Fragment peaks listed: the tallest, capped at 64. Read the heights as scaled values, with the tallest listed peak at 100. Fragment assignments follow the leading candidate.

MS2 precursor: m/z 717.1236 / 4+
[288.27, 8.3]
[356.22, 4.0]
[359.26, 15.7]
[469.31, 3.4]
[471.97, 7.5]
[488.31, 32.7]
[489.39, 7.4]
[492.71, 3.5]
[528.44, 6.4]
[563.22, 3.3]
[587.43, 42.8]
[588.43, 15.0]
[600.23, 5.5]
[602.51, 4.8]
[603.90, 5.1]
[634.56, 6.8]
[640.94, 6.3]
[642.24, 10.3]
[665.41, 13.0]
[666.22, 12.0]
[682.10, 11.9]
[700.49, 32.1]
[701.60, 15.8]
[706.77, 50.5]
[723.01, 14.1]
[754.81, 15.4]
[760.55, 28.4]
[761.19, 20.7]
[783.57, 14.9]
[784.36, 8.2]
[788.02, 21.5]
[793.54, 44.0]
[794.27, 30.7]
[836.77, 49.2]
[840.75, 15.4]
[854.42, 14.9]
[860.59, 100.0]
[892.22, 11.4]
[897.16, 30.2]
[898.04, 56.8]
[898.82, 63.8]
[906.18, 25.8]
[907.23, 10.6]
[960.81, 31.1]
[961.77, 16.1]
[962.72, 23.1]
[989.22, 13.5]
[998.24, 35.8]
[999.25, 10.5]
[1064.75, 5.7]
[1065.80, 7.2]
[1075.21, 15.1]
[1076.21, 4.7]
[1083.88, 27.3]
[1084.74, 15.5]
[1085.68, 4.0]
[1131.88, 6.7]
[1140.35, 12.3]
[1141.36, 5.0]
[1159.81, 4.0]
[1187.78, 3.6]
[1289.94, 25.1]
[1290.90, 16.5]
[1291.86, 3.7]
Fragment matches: 288.27 is y2, 359.26 is y3, 471.97 is y8++, 488.31 is y4, 489.39 is y4 isotope, 528.44 is y9++, 563.22 is b5, 587.43 is y5, 588.43 is y5 isotope, 634.56 is b6, 700.49 is y6, 701.60 is y6 isotope, 723.01 is b20+++, 760.55 is b21+++, 793.54 is b22+++, 836.77 is b23+++, 860.59 is b24+++, 897.16 is b17-H2O++, 898.04 is b25+++, 906.18 is b17++, 962.72 is b18++, 989.22 is b19-H2O++, 998.24 is b19++, 1083.88 is b20++, 1140.35 is b21++, 1289.94 is b24++
Proposed peptide: TC[Carbamidomethyl]TTVAFTQVNSEDKGALAK[Carbamyl]LVEAIR
Reliability: 40%
Observed mass: 2864.465 Da

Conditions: The study covers Homo sapiens and Mus musculus. The sample: method: CID, ion trap MS/MS peak list (MaxQuant). Proteins were proteolysed with trypsin. Expect fragment mass errors of up to 0.5 m/z.